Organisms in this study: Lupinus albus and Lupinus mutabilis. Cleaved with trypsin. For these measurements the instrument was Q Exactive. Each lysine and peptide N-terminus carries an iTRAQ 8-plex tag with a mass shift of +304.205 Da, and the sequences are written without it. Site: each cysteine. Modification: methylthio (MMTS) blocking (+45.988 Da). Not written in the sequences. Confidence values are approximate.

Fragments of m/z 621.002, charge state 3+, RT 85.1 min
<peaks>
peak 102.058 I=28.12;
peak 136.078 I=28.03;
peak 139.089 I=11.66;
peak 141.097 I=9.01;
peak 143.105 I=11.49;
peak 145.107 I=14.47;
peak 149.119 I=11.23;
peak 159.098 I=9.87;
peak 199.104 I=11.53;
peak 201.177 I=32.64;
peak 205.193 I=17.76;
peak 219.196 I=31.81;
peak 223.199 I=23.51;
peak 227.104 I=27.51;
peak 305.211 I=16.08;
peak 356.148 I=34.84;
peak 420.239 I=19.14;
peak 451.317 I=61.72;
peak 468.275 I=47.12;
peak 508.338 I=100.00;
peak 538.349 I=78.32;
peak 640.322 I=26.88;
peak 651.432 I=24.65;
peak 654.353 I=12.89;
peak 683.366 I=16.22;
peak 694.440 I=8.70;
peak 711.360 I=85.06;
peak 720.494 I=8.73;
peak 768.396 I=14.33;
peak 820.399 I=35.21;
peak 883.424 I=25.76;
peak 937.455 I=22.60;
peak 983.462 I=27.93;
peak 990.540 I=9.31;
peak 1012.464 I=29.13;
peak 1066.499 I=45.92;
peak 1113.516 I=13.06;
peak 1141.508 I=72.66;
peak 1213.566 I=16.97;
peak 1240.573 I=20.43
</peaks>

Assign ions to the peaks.
  451.317 y1 +K
  508.338 y2 +G
  720.494 y4 +VL
  468.275 b1 +Y
  654.353 b2 +W
  768.396 b3 +N
  883.424 b4 +D
  1012.464 b5 +E
  1141.508 b6 +E
  1240.573 b7 +V
  1113.516 a6
  305.211 intact tag

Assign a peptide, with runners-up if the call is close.
YWNDEEVLGK, confident

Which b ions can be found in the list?
b1, b2, b3, b4, b5, b6 and b7.

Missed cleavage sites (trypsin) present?
Count: 0.